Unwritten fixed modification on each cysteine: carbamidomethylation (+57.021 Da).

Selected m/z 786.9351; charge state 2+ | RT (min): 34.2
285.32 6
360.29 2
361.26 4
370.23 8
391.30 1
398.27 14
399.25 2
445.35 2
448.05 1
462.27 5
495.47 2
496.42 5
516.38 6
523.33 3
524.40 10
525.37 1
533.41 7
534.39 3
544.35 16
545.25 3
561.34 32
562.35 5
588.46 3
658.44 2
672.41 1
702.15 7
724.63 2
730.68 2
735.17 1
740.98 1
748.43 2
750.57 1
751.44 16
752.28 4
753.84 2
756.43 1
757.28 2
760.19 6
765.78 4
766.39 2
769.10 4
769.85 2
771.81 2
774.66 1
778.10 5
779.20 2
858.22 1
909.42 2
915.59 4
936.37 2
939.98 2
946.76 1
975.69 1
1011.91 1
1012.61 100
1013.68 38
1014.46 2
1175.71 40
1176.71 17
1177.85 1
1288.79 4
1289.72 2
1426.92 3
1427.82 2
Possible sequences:
1. AVNIYPGQIDELLK: very high
Modifications: none; Elemental formula: C72H117N17O22; Calculated mass: 1571.8559 Da; Bond coverage: 7 of 13; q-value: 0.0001; Precursor neutral mass: 1571.856 Da; Order not shown by the fragments: G7-L13
Fragment assignments:
915.59	y8
1012.61	y9
1175.71	y10
588.46	y10 2+
1288.79	y11
702.15	y12 2+
751.44	y13 2+
285.32	b3
398.27	b4
561.34	b5
658.44	b6
1426.92	b13
544.35	b5-NH3
370.23	a4
533.41	a5
778.10	prec-H2O 2+
399.25	b4 isotope
545.25	b5-NH3 isotope
562.35	b5 isotope
1013.68	y9 isotope
1176.71	y10 isotope
1289.72	y11 isotope
1427.82	b13 isotope

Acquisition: In terms of species, the sample is from Eubacterium limosum. Recorded for this sample: strain: ATCC 8486; genome: CP019962.1; material: cells; treatment: gamma-butyrobetaine as growth substrate; dose: 50 mM; medium: defined anaerobic low salt medium. The enzyme used for digestion was trypsin. Spectra were acquired on Orbitrap Fusion. Fragment tolerance: 0.5 m/z.